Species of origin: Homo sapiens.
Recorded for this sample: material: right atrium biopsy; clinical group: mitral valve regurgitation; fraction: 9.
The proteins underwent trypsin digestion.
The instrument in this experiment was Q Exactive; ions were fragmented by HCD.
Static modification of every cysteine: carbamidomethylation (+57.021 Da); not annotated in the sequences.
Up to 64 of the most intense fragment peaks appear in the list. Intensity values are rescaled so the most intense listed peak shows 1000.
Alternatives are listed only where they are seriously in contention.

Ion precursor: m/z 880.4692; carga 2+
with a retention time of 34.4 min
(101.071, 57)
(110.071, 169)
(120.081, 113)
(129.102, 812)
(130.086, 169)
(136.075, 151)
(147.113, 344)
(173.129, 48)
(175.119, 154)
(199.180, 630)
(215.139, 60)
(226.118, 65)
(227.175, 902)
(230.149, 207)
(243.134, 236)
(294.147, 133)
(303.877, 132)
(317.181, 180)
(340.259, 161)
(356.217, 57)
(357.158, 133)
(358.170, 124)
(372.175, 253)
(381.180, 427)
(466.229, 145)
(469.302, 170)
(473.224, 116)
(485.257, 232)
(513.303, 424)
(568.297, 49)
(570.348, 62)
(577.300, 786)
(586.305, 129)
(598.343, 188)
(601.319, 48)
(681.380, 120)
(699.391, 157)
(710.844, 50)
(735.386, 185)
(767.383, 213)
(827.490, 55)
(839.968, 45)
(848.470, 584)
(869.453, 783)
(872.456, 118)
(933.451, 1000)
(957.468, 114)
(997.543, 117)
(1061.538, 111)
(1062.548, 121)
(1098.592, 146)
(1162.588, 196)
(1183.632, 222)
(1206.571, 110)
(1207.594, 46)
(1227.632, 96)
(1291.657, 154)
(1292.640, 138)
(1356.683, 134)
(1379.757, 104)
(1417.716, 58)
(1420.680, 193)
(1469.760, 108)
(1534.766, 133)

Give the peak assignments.
147.113	y1 +K
294.147	y2 +M[Oxidation]
381.180	y3 +S
577.300	y5 +PV
933.451	y8 +PCV
1061.538	y9 +K
1162.588	y10 +T
1420.680	y12 +EE
710.844	y12^2+
767.383	y13^2+ +I
227.175	b2 +LI
340.259	b3 +I
469.302	b4 +E
598.343	b5 +E
699.391	b6 +T
827.490	b7 +K
1183.632	b10 +PCV
1379.757	b12 +PV
129.102	y1-H2O
130.086	y1-NH3
230.149	y2-CH4SO
317.181	y3-CH4SO
513.303	y5-CH4SO
869.453	y8-CH4SO
997.543	y9-CH4SO
1098.592	y10-CH4SO
1227.632	y11-CH4SO
1356.683	y12-CH4SO
1469.760	y13-CH4SO
735.386	y13-CH4SO^2+
681.380	b6-H2O
199.180	a2
570.348	a5
848.470	precursor-CH4SO^2+
215.139	int(IE-CO)
243.134	int(IE)
356.217	int(IIE)
357.158	int(PCV)
372.175	int(IEE)
473.224	int(IEET)
485.257	int(IIEE)
1062.548	y9 13C

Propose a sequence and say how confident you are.
LIIEETKPCVPVSM[Oxidation]K
Confidence in the match: 99%
Could also be: -

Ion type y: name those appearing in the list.
y1, y2, y3, y5, y8, y9, y10, y12 and y13.